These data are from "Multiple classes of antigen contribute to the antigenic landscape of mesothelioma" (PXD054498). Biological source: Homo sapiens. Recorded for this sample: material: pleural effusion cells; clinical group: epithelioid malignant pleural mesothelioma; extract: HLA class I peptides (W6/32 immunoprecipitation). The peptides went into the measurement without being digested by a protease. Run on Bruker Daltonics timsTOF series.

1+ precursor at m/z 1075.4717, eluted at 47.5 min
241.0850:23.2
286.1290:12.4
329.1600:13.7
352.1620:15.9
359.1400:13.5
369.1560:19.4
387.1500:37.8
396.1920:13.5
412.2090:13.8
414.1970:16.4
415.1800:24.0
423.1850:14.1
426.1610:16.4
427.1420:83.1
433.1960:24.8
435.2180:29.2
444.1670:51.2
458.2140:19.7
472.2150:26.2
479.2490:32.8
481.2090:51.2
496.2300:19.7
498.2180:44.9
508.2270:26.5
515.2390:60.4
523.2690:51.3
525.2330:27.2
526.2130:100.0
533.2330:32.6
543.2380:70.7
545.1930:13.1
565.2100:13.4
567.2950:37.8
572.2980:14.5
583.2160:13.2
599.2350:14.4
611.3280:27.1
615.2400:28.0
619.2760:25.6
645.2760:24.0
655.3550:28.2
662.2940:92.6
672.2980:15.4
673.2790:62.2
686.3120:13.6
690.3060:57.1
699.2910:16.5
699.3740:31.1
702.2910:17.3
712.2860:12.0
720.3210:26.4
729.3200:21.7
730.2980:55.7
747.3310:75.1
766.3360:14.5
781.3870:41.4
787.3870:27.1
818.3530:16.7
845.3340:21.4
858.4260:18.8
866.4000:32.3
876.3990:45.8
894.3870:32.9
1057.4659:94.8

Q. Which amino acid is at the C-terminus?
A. Tyrosine (Y).

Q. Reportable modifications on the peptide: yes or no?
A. No, nothing to report.

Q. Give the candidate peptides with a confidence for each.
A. QEEGVFGFY
Match probability: 99%

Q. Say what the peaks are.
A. 329.1600 -> y2, 352.1620 -> FGF internal, 359.1400 -> a3, 387.1500 -> b3, 415.1800 -> EEGV internal, 426.1610 -> b4-18, 427.1420 -> b4-17, 444.1670 -> b4, 515.2390 -> a5, 525.2330 -> b5-18, 526.2130 -> b5-17, 533.2330 -> y4, 543.2380 -> b5, 672.2980 -> b6-18, 673.2790 -> b6-17, 690.3060 -> b6, 729.3200 -> b7-18, 730.2980 -> b7-17, 747.3310 -> b7, 818.3530 -> y7, 866.4000 -> a8, 876.3990 -> b8-18, 894.3870 -> b8, 1057.4659 -> precursor-18